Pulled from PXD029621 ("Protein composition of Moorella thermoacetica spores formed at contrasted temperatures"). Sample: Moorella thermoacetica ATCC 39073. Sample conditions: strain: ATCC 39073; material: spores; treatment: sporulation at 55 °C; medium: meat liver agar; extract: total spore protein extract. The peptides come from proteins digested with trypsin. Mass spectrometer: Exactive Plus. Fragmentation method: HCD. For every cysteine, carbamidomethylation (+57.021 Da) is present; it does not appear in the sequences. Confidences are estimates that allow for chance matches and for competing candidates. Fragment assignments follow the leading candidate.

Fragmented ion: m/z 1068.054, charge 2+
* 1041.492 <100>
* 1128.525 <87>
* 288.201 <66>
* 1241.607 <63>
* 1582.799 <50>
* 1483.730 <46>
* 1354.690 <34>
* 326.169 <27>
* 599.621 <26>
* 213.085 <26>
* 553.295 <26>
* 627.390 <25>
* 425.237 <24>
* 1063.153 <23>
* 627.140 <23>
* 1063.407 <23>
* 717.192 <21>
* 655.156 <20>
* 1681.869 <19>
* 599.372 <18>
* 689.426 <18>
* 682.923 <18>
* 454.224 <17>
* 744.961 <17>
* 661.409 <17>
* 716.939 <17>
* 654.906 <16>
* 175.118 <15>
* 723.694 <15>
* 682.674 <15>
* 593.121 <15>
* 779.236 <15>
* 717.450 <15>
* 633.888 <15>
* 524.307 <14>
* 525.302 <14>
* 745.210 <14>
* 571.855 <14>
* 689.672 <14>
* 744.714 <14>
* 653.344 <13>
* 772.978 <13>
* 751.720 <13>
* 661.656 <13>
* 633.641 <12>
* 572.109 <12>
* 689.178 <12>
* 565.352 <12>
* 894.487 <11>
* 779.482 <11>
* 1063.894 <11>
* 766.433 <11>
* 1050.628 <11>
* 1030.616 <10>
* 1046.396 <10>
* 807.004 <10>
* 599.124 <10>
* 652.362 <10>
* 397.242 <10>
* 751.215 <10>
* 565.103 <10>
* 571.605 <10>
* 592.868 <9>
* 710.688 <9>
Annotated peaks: y1 at 175.118, y2 at 288.201, y9 at 1041.492, y10 at 1128.525, y11 at 1241.607, y12 at 1354.690, y13 at 1483.730, y14 at 1582.799, y15 at 1681.869, b5 at 454.224, b6 at 553.295, b7 at 652.362, b9 at 894.487, a6 at 525.302, internal-PD at 213.085, internal-PDL at 326.169, internal-PDLV at 425.237, internal-PDLVV at 524.307, internal-PDLVVE at 653.344
Best match: GAPDLVVEILSPGTGYYDLR (highly likely, 90%)
Calculated mass: 2134.0946 Da
Intensity explained: 50%
Bonds covered: 9 of 19
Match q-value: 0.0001
Neutral mass: 2134.093 Da